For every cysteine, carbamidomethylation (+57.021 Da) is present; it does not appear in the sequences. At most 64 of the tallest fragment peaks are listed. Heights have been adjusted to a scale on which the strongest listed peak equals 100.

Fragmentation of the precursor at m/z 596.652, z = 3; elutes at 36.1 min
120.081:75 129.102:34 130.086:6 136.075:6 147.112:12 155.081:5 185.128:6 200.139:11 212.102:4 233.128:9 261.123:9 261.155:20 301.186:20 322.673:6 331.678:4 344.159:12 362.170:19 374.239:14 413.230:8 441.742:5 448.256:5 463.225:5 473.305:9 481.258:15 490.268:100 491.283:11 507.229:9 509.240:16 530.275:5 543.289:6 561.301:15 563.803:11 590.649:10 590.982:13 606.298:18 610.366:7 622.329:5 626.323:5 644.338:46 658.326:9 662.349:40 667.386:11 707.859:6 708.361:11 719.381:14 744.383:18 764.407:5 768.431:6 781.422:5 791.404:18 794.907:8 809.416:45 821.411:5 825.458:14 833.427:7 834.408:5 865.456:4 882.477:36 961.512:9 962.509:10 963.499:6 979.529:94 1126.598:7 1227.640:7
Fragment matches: 147.112 y_1 | 261.155 y_2 | 374.239 y_3 | 473.305 y_4 | 610.366 y_5 | 667.386 y_6 | 768.431 y_7 | 825.458 y_8 | 413.230 y_8++ | 882.477 y_9 | 441.742 y_9++ | 979.529 y_10 | 490.268 y_10++ | 1126.598 y_11 | 563.803 y_11++ | 1227.640 y_12 | 744.383 y_14++ | 794.907 y_15++ | 530.275 y_15+++ | 200.139 b_2 | 301.186 b_3 | 561.301 b_5 | 662.349 b_6 | 331.678 b_6++ | 809.416 b_7 | 963.499 b_9 | 658.326 b_13++ | 707.859 b_14++ | 129.102 y_1-H2O | 130.086 y_1-NH3 | 865.456 y_9-NH3 | 961.512 y_10-H2O | 962.509 y_10-NH3 | 481.258 y_10-H2O++ | 543.289 b_5-H2O | 644.338 b_6-H2O | 322.673 b_6-H2O++ | 791.404 b_7-H2O | 781.422 a_7 | 590.649 parent-H2O+++ | 155.081 int(PG) | 212.102 int(PGG) | 233.128 int(PY-CO) | 261.123 int(PY) | 344.159 int(TPY-H2O) | 362.170 int(TPY) | 507.229 int(PGGTGH) | 509.240 int(PYTF) | 120.081 imm. F | 136.075 imm. Y | 590.982 parent-H2O+++ isotope
Proposed peptides:
1. KATPYTFPGGTGHVINK (99%)
PTMs: none; Calculated monoisotopic mass: 1786.9366 Da; Matched intensity: 90%; From protein: Polypeptide N-acetylgalactosaminyltransferase 13 (GALNT13, Q8IUC8); Protein positions: 347-363; Protein's organism: Homo sapiens

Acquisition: In terms of species, the sample is from Homo sapiens. enzyme=trypsin. The method of fragmentation was HCD.